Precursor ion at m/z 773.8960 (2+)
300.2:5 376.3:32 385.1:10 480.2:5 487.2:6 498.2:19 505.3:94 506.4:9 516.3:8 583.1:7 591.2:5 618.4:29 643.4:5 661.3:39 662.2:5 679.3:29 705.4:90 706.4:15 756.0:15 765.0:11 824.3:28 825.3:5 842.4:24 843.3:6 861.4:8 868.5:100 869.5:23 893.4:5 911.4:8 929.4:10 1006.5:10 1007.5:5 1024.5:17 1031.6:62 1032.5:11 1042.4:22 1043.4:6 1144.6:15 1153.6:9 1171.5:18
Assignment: ESGELYYSIEK[TMT6plex] - high, 99%
Precursor mass error: +0.6 ppm
Intensity explained: 92%
Backbone bonds with an ion: 7 of 10
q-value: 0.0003
Protein: TP53-binding protein 1 (TP53BP1, Q12888)
Neutral mass: 1545.777 Da
Order not fixed by the main ion series: E1-E4
Assignments:
376.3  y1
385.1  b4-H2O
487.2  y2-H2O
498.2  b5-H2O
505.3  y2
506.4  y2 13C
516.3  b5
618.4  y3
661.3  b6-H2O
662.2  b6-H2O 13C
679.3  b6
705.4  y4
706.4  y4 13C
765.0  precursor-H2O²⁺
824.3  b7-H2O
825.3  b7-H2O 13C
842.4  b7
843.3  b7 13C
868.5  y5
869.5  y5 13C
911.4  b8-H2O
929.4  b8
1024.5  b9-H2O
1031.6  y6
1032.5  y6 13C
1042.4  b9
1043.4  b9 13C
1144.6  y7
1153.6  b10-H2O
1171.5  b10

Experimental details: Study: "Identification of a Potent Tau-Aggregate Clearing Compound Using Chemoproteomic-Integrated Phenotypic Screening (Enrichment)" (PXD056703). In terms of species, the sample is from Homo sapiens. Digest: trypsin. The mass spectrometer used was Orbitrap Fusion Lumos, with CID as the fragmentation method. Low-resolution MS/MS; allow 0.5 m/z on fragment masses.